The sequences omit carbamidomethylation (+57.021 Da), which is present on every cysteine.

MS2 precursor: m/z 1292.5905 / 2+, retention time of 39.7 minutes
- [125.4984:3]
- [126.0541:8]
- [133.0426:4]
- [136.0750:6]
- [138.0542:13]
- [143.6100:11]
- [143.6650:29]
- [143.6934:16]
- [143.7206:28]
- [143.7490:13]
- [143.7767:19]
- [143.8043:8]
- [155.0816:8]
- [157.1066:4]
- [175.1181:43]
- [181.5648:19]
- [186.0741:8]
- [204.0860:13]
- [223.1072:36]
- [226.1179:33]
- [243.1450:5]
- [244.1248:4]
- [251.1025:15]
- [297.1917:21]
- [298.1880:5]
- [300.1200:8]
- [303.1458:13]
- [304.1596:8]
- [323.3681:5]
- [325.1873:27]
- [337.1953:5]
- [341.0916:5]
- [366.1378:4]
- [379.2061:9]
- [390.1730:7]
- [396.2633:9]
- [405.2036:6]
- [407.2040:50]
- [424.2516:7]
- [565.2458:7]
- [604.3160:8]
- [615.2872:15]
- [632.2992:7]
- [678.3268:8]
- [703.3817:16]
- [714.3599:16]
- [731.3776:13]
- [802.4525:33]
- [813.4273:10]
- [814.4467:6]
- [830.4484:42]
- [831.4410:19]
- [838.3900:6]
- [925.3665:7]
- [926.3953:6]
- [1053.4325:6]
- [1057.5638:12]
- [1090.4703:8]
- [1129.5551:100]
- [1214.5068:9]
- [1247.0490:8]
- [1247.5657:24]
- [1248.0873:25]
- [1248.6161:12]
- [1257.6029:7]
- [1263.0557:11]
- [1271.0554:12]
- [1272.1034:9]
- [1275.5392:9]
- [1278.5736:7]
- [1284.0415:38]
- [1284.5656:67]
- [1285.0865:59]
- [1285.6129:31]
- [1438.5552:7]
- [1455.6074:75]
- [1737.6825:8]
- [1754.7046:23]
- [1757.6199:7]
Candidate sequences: {"SYRPGAVVPSDKNCQSCLCTER": "99%"}
PTMs: only the fixed ones
Formula: C104H170N34O37S3
Intensity explained: 51%
Cleavages seen: 13 of 21
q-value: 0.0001
Residues the ladder does not order: S1-Y2, P4-A6, P9-D11, K12-C14, S16-C17
Ion assignments:
m/z 133.04: imm C(cam)
m/z 136.08: imm Y
m/z 157.11: y1-H2O
m/z 175.12: y1
m/z 223.11: a2
m/z 226.12: int PGA
m/z 251.10: b2
m/z 300.12: int PSD
m/z 304.16: y2
m/z 325.19: int PGAV
m/z 379.21: a3
m/z 390.17: b3-NH3
m/z 405.20: y3
m/z 407.20: b3
m/z 424.25: int PGAVV
m/z 565.25: y4
m/z 604.32: a6
m/z 615.29: b6-NH3
m/z 632.30: b6
m/z 678.33: y5
m/z 703.38: a7
m/z 714.36: b7-NH3
m/z 731.38: b7
m/z 802.45: a8
m/z 813.43: b8-NH3
m/z 830.45: b8
m/z 925.37: y7
m/z 1053.43: y8
m/z 1090.47: b19²⁺
m/z 1129.56: b11
m/z 1438.56: y11-NH3
m/z 1455.61: y11
m/z 1737.68: y14-NH3
m/z 1754.70: y14

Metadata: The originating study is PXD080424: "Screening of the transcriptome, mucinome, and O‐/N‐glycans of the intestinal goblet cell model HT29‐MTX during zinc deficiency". The sample comes from Homo sapiens. Peptides were produced with trypsin as the protease. Run on Orbitrap Eclipse, fragmented with HCD.